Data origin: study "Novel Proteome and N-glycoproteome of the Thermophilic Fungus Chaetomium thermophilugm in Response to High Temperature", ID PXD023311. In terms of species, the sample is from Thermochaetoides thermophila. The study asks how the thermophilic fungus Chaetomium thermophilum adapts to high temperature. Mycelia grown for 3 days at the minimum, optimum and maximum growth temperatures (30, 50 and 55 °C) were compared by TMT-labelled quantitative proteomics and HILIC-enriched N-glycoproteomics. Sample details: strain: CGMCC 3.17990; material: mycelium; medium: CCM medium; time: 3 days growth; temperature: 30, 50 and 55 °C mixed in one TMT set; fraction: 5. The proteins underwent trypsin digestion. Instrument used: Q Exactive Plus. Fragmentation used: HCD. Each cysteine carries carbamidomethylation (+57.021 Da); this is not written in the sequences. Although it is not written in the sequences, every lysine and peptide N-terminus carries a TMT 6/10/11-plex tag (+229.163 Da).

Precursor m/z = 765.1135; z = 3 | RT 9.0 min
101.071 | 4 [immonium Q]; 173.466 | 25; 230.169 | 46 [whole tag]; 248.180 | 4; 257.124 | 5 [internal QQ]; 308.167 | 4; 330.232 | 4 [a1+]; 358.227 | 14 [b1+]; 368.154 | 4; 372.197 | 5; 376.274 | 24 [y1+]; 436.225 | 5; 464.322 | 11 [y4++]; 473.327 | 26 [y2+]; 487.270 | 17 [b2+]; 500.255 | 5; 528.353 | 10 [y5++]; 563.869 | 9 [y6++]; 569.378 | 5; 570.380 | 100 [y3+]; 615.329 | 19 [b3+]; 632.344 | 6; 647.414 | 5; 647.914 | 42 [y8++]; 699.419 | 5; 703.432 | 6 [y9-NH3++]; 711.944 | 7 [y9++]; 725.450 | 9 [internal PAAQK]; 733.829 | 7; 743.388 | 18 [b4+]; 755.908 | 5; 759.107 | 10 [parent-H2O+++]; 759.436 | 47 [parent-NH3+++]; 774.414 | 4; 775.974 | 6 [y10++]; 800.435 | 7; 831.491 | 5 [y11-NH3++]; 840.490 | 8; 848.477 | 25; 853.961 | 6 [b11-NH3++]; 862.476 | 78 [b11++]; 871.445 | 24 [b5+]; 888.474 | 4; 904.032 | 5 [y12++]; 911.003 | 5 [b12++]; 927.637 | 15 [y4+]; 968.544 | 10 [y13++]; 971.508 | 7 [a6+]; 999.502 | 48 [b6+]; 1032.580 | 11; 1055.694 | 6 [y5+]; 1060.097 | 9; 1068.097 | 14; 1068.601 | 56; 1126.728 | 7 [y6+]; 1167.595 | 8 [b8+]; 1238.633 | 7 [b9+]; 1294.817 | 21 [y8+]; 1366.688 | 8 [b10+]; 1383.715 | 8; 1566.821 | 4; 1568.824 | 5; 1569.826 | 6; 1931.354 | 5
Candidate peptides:
1. QEQQQQPAAQKPPK [99%]
PTMs: only the fixed ones
Matched intensity: 73%
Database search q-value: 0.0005
Protein match: tRNA ligase (CTHT_0034810, G0S6G2)
Taxon: Chaetomium thermophilum
Measured neutral mass: 2292.319 Da
Order not shown by the fragments: P7-A8